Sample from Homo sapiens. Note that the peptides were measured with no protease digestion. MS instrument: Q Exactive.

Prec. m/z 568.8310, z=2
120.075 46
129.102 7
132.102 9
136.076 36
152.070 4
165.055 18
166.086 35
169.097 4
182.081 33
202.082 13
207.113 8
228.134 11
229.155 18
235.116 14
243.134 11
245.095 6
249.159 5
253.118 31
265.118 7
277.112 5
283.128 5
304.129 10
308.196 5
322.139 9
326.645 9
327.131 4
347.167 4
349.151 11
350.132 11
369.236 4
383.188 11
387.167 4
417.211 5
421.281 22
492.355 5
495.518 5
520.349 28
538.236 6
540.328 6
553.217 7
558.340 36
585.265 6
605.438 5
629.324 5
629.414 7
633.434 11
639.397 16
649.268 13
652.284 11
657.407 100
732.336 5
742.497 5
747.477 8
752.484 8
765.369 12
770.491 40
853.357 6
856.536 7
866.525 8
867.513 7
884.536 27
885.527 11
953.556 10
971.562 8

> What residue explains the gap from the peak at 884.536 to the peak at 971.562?
Gap 87.026: serine (S), residue mass 87.032.

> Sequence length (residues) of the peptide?
10 amino acid residues.

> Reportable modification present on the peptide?
Modifications to report: none.

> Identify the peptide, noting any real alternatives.
HPPLLVLNSF
Confidence: very strong, 99%

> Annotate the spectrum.
mz,ion
166.09,y1
202.08,int NS
228.13,int LN
235.12,b2
253.12,y2
308.20,int PPL
349.15,y3-H2O
350.13,y3-NH3
421.28,int PPLL
520.35,int PPLLV
540.33,b5-H2O
558.34,b5
629.41,a6
633.43,int PPLLVL
639.40,b6-H2O
657.41,b6
742.50,a7
752.48,b7-H2O
770.49,b7
856.54,a8
866.53,b8-H2O
867.51,b8-NH3
884.54,b8
953.56,b9-H2O
971.56,b9

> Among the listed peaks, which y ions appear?
y1 and y2.

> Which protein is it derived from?
Suppressor of SWI4 1 homolog (PPAN, Q9NQ55), residues 137 to 146.